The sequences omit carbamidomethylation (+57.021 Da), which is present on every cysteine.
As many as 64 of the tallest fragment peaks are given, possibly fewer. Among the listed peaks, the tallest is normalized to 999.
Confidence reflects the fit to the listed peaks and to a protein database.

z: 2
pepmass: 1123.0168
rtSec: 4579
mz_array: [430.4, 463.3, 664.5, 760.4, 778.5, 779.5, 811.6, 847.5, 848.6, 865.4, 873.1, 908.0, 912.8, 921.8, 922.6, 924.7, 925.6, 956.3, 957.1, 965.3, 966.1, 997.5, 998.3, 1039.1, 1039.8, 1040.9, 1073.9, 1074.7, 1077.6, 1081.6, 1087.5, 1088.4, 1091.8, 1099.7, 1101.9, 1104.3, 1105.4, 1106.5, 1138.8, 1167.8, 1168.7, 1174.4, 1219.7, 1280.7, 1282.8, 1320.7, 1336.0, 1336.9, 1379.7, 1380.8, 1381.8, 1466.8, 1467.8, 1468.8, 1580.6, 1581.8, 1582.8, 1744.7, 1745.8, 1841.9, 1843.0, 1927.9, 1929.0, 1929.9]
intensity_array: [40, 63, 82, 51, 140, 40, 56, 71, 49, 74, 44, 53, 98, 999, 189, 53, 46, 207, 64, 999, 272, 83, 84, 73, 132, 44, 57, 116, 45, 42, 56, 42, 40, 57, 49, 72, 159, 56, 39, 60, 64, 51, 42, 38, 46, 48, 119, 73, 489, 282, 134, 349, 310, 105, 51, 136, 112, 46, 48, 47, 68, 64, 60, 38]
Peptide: WESPYDSPDQDLFYAIAVK at M+1
Estimated probability: 75%
Lower-ranked matches: WESPYDSPDQ(deam)DLFYAIAVK (15%)
From protein: Sortilin-related receptor (Sorl1, O88307)
Residues: 1953-1971
Observed mass: 2244.019 Da (M+1 peak)
Annotated peaks (first sequence): [(430.4, "y4"), (664.5, "y6"), (760.4, "b6-H2O"), (778.5, "b6"), (779.5, "b6 M+1"), (811.6, "y7"), (847.5, "b7-H2O"), (848.6, "b7-H2O M+1"), (865.4, "b7"), (873.1, "y15²⁺"), (921.8, "y16²⁺"), (924.7, "y8"), (956.3, "y17-H2O²⁺"), (965.3, "y17²⁺"), (1039.8, "y9"), (1040.9, "y9 M+1"), (1077.6, "b9"), (1167.8, "y10"), (1282.8, "y11"), (1320.7, "b11"), (1379.7, "y12"), (1380.8, "y12 M+1"), (1466.8, "y13"), (1467.8, "y13 M+1"), (1580.6, "b13"), (1581.8, "y14"), (1582.8, "y14 M+1"), (1841.9, "y16"), (1927.9, "b16")]

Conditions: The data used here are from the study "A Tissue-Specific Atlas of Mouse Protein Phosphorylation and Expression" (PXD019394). The sample under study is from Mus musculus. Digestion was done with trypsin. Tandem mass spectra were obtained on LTQ Orbitrap by means of CID fragmentation. Expect fragment mass errors of up to 0.5 m/z.